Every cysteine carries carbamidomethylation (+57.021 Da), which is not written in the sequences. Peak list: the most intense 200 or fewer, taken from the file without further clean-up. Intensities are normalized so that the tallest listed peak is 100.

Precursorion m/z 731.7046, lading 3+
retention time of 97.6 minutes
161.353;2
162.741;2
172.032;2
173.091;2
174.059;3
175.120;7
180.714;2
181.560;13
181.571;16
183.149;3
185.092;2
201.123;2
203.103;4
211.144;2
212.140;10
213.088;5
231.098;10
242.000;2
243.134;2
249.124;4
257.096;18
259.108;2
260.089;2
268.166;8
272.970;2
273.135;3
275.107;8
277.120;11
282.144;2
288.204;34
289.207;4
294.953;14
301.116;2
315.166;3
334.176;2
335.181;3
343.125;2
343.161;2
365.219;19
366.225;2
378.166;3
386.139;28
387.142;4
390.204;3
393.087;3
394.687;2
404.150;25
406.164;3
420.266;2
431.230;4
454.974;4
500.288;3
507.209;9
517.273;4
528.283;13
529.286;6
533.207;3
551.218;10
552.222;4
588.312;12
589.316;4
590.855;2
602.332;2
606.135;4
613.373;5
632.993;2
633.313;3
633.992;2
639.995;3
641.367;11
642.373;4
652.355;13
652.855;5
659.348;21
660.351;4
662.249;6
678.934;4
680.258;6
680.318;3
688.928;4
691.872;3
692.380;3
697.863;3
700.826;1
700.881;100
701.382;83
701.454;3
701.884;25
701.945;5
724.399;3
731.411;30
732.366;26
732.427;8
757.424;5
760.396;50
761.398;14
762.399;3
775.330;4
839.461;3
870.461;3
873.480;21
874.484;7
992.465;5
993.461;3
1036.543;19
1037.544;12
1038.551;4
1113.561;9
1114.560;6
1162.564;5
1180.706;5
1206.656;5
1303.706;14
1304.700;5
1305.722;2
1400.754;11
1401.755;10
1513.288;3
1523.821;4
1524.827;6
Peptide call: (ac)-MTEFELPPK(ac)YITAANDLR - 99%
Molecular formula: C99H153N23O31S
Theoretical neutral mass: 2192.0824 Da
Precursor error: +4.4 ppm
Backbone bonds with an ion: 16 of 17
Assigned peaks:
y1	175.120
y2	288.204
y4	517.273
y5	588.312
y6	659.348
y7	760.396
y8	873.480
y9	1036.543
y10	1206.656
y11	1303.706
y11++	652.355
y12	1400.754
y12++	700.881
y13++	757.424
b1	174.059
b2	275.107
b3	404.150
b4	551.218
b5	680.258
y12-H2O++	691.872
b2-H2O	257.096
b3-H2O	386.139
b4-H2O	533.207
b5-H2O	662.249
b6-H2O	775.330
int(TA)	173.091
int(LP-CO)	183.149
int(TE-CO)	203.103
int(LP)	211.144
int(TE-H2O)	213.088
int(TE)	231.098
int(EL)	243.134
int(EF-CO)	249.124
int(EF-H2O)	259.108
int(PK(ac))	268.166
int(EF)	277.120
int(AND)	301.116
int(K(ac)Y)	334.176
int(NDL)	343.161
int(PPK(ac))	365.219
int(TEF)	378.166
int(FEL)	390.204
int(EFE)	406.164
int(PK(ac)Y)	431.230
int(TEFE)	507.209
int(PPK(ac)Y)	528.283
int(PPK(ac)YI)	641.367
y2 isotope	289.207
int(PPK(ac)) isotope	366.225
b3-H2O isotope	387.142
int(PPK(ac)Y) isotope	529.286
b4 isotope	552.222
y5 isotope	589.316
int(PPK(ac)YI) isotope	642.373
y11++ isotope	652.855
y6 isotope	660.351
y12++ isotope	701.382
y12++ 2nd isotope	701.884
y7 isotope	761.398
y7 2nd isotope	762.399
y8 isotope	874.484
y9 isotope	1037.544
y9 2nd isotope	1038.551
y11 isotope	1304.700
y12 isotope	1401.755

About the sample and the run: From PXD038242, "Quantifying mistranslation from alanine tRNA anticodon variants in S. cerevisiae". The sample is from Saccharomyces cerevisiae. Recorded for this sample: material: cells; medium: medium lacking leucine and uracil. For digestion, trypsin was used. Data were collected with HCD fragmentation on Orbitrap Eclipse.